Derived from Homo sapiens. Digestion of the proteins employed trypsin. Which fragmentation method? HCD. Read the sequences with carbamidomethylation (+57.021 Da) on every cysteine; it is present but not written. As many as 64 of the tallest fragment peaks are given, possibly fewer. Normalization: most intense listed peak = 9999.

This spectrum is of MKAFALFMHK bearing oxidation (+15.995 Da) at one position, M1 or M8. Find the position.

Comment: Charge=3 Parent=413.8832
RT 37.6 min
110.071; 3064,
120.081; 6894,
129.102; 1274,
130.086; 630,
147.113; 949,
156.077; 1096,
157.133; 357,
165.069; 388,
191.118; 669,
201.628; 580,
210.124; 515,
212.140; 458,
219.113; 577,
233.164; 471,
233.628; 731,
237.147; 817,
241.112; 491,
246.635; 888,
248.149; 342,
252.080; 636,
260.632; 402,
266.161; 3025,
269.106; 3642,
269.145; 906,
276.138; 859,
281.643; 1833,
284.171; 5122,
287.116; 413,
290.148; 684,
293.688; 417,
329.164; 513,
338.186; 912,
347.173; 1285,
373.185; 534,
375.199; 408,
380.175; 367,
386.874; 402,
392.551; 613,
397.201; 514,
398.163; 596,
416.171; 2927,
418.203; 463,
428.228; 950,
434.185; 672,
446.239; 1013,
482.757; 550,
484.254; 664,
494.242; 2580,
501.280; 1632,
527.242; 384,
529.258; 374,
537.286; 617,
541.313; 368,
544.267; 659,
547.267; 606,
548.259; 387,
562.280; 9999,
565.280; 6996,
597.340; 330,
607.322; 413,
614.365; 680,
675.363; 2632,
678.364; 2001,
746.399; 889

Site assignment: M1 (M(ox)KAFALFMHK). y4 at 562.280, b5 at 565.280 and y5 at 675.363 can be explained by M1 but not by M8.

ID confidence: confident
Interpreted peaks:
110.07 → H immonium
120.08 → F immonium
129.10 → y1-H2O
130.09 → y1-NH3
147.11 → y1
191.12 → internal AF-CO
212.14 → b2-CH4SO
219.11 → internal AF
241.11 → internal MH-CO
266.16 → y2-H2O
269.11 → internal MH
276.14 → b2
281.64 → y4²⁺
284.17 → y2
290.15 → internal AFA
329.16 → b3-H2O
338.19 → y5²⁺
347.17 → b3
392.55 → precursor-CH4SO³⁺
397.20 → y3-H2O
482.76 → y8²⁺
494.24 → b4
501.28 → b5-CH4SO
529.26 → internal LFMH
537.29 → a5
544.27 → y4-H2O
547.27 → b9²⁺
562.28 → y4
565.28 → b5
614.37 → b6-CH4SO
675.36 → y5
678.36 → b6
746.40 → y6